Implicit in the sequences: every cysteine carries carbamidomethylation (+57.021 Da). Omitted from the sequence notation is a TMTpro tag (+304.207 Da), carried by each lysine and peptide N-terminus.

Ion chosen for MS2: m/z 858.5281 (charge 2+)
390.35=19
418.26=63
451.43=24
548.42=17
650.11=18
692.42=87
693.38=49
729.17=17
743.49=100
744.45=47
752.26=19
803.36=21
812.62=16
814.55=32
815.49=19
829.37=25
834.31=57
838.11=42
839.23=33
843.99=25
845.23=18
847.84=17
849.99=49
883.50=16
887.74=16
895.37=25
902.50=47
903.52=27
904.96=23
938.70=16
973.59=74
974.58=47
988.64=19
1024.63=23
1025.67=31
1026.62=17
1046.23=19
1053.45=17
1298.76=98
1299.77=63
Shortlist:
- LPLDAPLPGSK, 98%
Formula: C67[13C]14H136N14[15N]4O21 | Theoretical neutral mass: 1715.0479 Da | Error: -3.6 ppm | Bond coverage: 5 of 10 | Source protein: TBC1 domain family member 10A (TBC1D10A, Q9BXI6) | Species: Homo sapiens
Peak assignments:
390.35	a1
418.26	b1
451.43	y1
650.11	y10 2+
692.42	y4
693.38	y4 isotope
743.49	b4
744.45	b4 isotope
814.55	b5
815.49	b5 isotope
849.99	prec-H2O 2+
902.50	y6
903.52	y6 isotope
973.59	y7
974.58	y7 isotope
1024.63	b7
1298.76	y10
1299.77	y10 isotope

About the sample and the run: Sample from Homo sapiens. Biotin labeling (500 µM, 1 h), streptavidin pulldown, on-bead trypsin digestion, TMT10plex labeling, high-pH reversed-phase fractionation into 8 fractions; nano-LC C18 on Orbitrap Fusion with multinotch SPS-MS3; Proteome Discoverer 2.4. The enzyme used for digestion was trypsin. Acquired on Orbitrap Fusion with CID. Fragment m/z values are accurate only to about 0.5.